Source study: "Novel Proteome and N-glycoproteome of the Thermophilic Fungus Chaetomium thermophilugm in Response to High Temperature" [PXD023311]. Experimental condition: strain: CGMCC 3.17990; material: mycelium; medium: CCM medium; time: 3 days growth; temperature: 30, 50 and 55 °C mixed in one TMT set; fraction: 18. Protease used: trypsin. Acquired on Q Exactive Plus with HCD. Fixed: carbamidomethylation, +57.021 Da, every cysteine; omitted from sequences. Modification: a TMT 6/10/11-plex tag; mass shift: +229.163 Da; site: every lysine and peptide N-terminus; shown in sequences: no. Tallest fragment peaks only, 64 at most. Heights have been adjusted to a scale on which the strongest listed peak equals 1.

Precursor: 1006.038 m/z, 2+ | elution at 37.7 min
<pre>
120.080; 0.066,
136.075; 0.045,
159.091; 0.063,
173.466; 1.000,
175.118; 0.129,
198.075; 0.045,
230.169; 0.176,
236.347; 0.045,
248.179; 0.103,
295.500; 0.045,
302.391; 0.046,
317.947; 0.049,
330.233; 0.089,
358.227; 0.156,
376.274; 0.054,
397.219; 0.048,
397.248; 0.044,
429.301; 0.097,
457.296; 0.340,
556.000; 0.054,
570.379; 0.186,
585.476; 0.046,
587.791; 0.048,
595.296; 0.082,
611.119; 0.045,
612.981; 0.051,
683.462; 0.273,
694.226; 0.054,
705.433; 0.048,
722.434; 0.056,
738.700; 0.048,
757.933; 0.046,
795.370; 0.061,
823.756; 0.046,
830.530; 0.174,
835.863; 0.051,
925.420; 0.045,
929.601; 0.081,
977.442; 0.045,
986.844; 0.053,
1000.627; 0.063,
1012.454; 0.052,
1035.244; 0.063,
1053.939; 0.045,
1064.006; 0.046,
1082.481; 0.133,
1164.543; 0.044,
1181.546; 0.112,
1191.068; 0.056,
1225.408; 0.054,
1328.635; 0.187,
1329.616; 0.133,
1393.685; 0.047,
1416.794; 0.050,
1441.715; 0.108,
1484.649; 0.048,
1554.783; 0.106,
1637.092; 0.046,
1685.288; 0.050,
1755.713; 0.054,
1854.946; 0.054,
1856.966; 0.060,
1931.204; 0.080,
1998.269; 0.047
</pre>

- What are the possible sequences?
  GAVLLFVASEAEYWAR, high

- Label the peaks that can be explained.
  175.118 y1+, 595.296 y4+, 795.370 y6+, 1082.481 y9+, 1181.546 y10+, 1328.635 y11+, 1441.715 y12+, 1554.783 y13+, 358.227 b2+, 457.296 b3+, 570.379 b4+, 683.462 b5+, 830.530 b6+, 929.601 b7+, 1000.627 b8+, 1416.794 b12+, 1164.543 y10-NH3+, 330.233 a2+, 429.301 a3+, 120.080 imm. F, 136.075 imm. Y, 159.091 imm. W, 230.169 cleaved tag

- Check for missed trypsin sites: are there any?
  No, none.

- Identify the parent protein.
  Putative mitochondrial carrier protein (CTHT_0008520, G0S028, Chaetomium thermophilum), residues 90 to 105.

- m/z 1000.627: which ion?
  m/z 1000.627 is labelled b8+, which refers to the first 8 residues (GAVLLFVA), charge 1+.